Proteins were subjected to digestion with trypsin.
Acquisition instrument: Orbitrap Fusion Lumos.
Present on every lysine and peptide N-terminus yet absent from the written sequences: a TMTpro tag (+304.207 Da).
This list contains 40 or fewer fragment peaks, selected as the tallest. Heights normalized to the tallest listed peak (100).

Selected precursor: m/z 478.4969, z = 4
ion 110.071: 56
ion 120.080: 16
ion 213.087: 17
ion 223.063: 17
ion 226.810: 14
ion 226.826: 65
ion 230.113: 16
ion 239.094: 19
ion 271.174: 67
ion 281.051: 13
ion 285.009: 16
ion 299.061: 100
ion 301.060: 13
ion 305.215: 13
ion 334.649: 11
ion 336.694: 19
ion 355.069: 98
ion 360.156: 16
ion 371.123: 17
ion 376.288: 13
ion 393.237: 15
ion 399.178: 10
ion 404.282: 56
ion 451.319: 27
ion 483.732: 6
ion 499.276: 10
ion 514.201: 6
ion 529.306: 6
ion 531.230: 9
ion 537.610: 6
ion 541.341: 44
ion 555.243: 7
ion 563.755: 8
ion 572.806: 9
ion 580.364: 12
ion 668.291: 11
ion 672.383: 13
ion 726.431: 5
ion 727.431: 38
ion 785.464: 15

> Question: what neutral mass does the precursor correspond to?
Take the m/z, subtract 1.00728, multiply what remains by 4, and you get 1909.958 Da.

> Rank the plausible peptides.
  VHMLPDFVHFNHN - secure, 99%

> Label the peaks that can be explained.
  110.071 Imm-H
  120.080 Imm-F
  213.087 internal-PD
  271.174 b2^2+
  305.215 cleaved tag
  334.649 y5^2+
  336.694 b3^2+
  360.156 internal-PDF
  376.288 a1
  393.237 b4^2+
  399.178 internal-HFN
  404.282 b1
  499.276 b6^2+
  514.201 y4-NH3
  531.230 y4
  541.341 b2
  555.243 y9-NH3^2+
  563.755 y9^2+
  572.806 b7^2+
  668.291 y5
  672.383 b3
  785.464 b4

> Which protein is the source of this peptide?
Cytochrome c3 (Bd1607, Q6MMM0), residues 116 to 128.